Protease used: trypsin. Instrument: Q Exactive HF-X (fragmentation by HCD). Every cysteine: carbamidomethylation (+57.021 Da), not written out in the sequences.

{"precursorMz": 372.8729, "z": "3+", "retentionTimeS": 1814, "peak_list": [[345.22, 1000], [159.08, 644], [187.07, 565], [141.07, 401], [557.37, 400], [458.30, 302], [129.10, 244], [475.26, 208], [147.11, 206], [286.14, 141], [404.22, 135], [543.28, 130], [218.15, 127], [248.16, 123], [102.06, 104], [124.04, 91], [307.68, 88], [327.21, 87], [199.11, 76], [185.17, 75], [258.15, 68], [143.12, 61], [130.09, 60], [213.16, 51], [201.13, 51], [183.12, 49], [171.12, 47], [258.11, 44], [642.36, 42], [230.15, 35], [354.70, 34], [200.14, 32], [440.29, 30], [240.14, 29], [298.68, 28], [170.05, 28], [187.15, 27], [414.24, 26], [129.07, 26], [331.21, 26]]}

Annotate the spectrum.
ion	m/z
imm(E)	102.06
y_1-H2O+	129.10
y_1-NH3+	130.09
a_2+	143.12
y_1+	147.11
b_2+	171.12
b_4-NH3++	199.11
y_2-H2O+	200.14
y_2-NH3+	201.13
y_2+	218.15
y_4+	404.22
b_4+	414.24
y_5+	475.26
b_5+	543.28
b_6+	642.36

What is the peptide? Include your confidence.
* GLKDEVAGEAK - near certain, 99%